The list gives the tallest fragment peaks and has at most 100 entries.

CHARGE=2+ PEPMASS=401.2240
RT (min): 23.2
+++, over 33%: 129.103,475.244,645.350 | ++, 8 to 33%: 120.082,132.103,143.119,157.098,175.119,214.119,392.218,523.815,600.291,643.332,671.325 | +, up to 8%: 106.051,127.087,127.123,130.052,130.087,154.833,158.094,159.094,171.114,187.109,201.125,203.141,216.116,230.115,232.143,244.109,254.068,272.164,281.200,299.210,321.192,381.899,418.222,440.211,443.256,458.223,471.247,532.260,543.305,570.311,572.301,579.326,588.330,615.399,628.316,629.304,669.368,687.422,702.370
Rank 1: GVGIGWGR
Certainty: 99%
PTMs: none | Formula: C36H56N12O9 | Monoisotopic mass: 800.4293 Da | Precursor mass error: +5.1 ppm | Share of listed intensity explained: 68% | Backbone bonds with an ion: 6 of 7 | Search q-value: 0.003 | Measured neutral mass: 800.433 Da | Specificity: one end was not made by the enzyme
Marked peaks:
ion	m/z
a(2)	129.103
internal GI-CO	143.119
b(2)	157.098
y(1)-NH3	158.094
W immonium	159.094
internal GI	171.114
y(1)	175.119
b(3)	214.119
internal GW-CO	216.116
y(2)	232.143
internal GW	244.109
precursor-H2O^2	392.218
y(3)	418.222
y(4)	475.244
b(6)	570.311
y(5)	588.330
y(6)	645.350

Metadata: Biological source: Desulfofundulus sp. TPOSR. The proteins were cleaved with trypsin. Precursors were fragmented using HCD; instrument: Orbitrap Exploris 480.